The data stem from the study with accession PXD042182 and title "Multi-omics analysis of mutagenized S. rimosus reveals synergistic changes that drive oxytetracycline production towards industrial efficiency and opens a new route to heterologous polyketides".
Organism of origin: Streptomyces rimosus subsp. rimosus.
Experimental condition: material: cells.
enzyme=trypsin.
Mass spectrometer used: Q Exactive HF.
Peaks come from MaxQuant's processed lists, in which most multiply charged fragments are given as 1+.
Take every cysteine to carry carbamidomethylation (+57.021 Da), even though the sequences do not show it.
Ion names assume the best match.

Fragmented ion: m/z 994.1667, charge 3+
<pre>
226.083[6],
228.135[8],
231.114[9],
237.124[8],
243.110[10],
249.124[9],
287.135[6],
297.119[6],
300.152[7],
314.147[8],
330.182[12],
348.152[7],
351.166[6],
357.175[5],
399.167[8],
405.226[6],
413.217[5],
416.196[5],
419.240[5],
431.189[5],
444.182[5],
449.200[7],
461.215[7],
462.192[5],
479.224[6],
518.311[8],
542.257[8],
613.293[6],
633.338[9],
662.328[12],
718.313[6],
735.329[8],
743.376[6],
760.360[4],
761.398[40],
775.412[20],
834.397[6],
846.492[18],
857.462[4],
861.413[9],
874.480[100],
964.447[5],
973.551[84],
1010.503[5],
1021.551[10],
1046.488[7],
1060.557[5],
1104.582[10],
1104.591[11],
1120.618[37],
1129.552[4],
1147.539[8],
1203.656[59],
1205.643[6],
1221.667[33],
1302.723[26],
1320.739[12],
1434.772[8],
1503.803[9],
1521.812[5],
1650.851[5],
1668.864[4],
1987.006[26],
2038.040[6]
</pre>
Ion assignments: 237.124 [y2], 351.166 [y3], 479.224 [y4], 405.226 [b4], 518.311 [b5], 633.338 [b6], 761.398 [b7], 874.480 [b8], 973.551 [b9], 1120.618 [b10], 1221.667 [b11], 1320.739 [b12], 1434.772 [b13], 1521.812 [b14], 461.215 [y4-18], 760.360 [y7-18], 857.462 [b8-17], 1203.656 [b11-18], 1302.723 [b12-18], 1503.803 [b14-18], 2038.040 [b19-18], 846.492 [a8], 228.135 [VQ internal], 231.114 [FT-18 internal], 243.110 [QN internal], 249.124 [FT internal], 287.135 [TGQ internal], 314.147 [QNA internal], 413.217 [VQNA internal], 419.240 [PAHI internal], 662.328 [PAHIDQ internal]
Leading candidate: VPAHIDQIVFTVNSFTGQTFAEVQNAF
Assignment confidence: 99%
Mods: none
Chemical formula: C137H202N34O41
Theoretical neutral mass: 2979.4767 Da
Matched intensity: 69%
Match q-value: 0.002
Protein match: Stress response protein SCP2 (yceC1, A0ABY3YVC0)
Position in protein: 104-130
Taxon: Streptomyces rimosus
Precursor neutral mass: 2979.478 Da
Cleavage: one end was not made by the enzyme